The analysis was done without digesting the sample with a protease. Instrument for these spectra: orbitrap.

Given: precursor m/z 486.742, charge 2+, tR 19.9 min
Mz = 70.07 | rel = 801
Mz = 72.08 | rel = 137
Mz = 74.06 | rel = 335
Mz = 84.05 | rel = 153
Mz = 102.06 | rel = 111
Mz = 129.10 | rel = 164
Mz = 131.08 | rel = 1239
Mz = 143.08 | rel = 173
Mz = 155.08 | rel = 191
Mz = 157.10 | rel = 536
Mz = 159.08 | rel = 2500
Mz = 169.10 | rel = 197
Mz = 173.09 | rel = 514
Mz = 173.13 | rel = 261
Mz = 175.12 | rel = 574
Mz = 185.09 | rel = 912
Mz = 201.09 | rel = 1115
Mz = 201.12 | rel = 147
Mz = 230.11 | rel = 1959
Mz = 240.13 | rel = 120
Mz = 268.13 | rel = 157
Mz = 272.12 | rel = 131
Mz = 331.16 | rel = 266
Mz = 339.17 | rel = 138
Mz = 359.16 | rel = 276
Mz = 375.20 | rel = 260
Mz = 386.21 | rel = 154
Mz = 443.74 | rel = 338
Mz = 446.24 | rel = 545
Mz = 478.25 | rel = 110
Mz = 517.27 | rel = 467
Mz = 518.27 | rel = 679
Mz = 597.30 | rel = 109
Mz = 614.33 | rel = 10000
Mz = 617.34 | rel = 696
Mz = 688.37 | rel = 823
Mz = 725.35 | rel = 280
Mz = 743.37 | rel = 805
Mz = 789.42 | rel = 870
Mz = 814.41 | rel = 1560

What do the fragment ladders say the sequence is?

With m/z 486.742 and charge 2+, the precursor has a neutral mass of 971.469 Da.

y series, C-terminal end first, starting from the mass of water plus a proton (19.018):
y1 175.12: +156.10 = R
y3 375.20: +200.08 = tentatively A + E, or C + P, order unknown
y4 446.24: +71.04 = A
y5 517.27: +71.03 = A
y6 614.33: +97.06 = P
y7 743.37: +129.04 = E
y8 814.41: +71.04 = A
Beyond the last y ion, up to the whole peptide (MH+): 158.07 = tentatively A + S, or G + T, order unknown

The b ions, taken from the N-terminus, build up from a proton (1.007):
b2 159.08: +158.07 = tentatively A + S, or G + T, order unknown
b3 230.11: +71.03 = A
b4 359.16: +129.05 = E

These singly charged ions give only part of the sequence: [158.07 Da]AEPAA[200.08 Da]R.

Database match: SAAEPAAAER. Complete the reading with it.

The gap of 158.07 is SA, calculated 158.069.
The gap of 200.08 is AE, calculated 200.080.
Whole peptide: calculated 971.467 Da, measured 971.469.

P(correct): 99%
Assignments: 70.07: imm P | 84.05: imm E-18 | 102.06: imm E | 131.08: a2 | 143.08: int AA | 159.08: b2 | 169.10: int PA | 173.09: int AE-28 | 175.12: y1 | 201.09: int AE | 230.11: b3 | 240.13: int PAA | 272.12: int AAE | 331.16: a4 | 359.16: b4 | 375.20: y3 | 446.24: y4 | 517.27: y5 | 597.30: y6-17 | 614.33: y6 | 743.37: y7 | 814.41: y8